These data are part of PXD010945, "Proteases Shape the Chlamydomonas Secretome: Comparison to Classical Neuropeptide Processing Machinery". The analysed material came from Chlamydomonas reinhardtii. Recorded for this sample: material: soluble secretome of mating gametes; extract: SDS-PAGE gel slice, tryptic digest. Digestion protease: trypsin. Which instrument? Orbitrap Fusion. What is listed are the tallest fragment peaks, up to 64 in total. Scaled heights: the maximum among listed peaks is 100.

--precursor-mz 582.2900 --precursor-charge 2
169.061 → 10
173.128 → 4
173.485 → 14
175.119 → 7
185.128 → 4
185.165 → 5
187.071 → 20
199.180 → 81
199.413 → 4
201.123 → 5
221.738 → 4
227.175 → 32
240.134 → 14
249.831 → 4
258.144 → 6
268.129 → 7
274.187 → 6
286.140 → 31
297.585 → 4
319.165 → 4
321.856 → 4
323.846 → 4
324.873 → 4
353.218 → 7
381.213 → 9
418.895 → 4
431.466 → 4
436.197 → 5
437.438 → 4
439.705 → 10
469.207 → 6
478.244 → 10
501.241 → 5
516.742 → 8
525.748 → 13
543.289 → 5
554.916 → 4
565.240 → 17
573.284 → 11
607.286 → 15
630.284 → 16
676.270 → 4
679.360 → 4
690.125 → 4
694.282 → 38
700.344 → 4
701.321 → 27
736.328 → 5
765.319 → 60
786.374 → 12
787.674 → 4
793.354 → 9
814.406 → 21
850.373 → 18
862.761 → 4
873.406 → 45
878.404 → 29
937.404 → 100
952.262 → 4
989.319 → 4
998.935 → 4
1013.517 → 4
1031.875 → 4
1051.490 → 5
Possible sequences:
- ILSGGEEGM[+15.9949]VR, 99%
Mass error: +0.2 ppm
Explained intensity: 48%
Backbone bonds with an ion: 9 of 10
Precursor neutral mass: 1162.565 Da
Ion assignments: 175.119 (y1), 274.187 (y2), 478.244 (y4), 607.286 (y5), 736.328 (y6), 793.354 (y7), 850.373 (y8), 937.404 (y9), 469.207 (y9^2+), 525.748 (y10^2+), 227.175 (b2), 543.289 (y5-CH4SO), 786.374 (y8-CH4SO), 873.406 (y9-CH4SO), 516.742 (y10-H2O^2+), 353.218 (b4-H2O), 199.180 (a2), 573.284 (parent-H2O^2+), 240.134 (internal LSG-H2O), 258.144 (internal LSG)